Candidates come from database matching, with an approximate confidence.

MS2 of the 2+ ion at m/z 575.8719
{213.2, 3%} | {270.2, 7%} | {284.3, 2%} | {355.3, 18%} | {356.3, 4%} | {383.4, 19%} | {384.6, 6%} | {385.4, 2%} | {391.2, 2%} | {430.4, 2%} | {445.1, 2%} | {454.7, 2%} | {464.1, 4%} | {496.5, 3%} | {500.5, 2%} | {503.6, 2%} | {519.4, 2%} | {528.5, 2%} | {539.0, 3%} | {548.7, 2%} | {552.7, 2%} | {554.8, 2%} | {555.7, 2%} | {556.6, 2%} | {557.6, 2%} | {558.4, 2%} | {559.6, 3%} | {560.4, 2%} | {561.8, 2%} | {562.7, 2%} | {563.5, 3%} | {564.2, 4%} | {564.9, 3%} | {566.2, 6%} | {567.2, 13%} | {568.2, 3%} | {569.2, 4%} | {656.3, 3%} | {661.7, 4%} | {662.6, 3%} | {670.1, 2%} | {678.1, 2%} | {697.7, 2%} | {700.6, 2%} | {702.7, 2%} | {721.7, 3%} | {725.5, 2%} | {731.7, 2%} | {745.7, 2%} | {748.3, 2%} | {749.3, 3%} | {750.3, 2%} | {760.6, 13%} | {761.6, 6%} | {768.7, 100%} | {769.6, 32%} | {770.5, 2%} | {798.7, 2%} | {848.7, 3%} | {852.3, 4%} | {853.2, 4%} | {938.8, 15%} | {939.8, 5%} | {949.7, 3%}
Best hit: VLGIPQIAALR
Match probability: 80%
Measured neutral mass: 1149.729 Da
Peak labels:
y7+	768.7
y7+ M+1	769.6
b4+	383.4
a4+	355.3
y9+	938.8
p-H2O++	567.2
b3+	270.2
y9+ M+1	939.8
b2+	213.2
b7+	721.7
y4+	430.4

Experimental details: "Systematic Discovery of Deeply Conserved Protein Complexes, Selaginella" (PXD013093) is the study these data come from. Sample: Selaginella moellendorffii. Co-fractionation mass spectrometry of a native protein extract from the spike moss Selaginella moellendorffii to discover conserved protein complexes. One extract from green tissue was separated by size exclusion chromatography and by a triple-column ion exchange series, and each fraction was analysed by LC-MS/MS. Conditions of this sample: run type: fraction series; material: green tissue; extract: native protein extract, size exclusion chromatography; fraction: SEC fraction 20. For digestion, trypsin was used. Spectra from Orbitrap Fusion Lumos. Fragment m/z values are accurate only to about 0.5.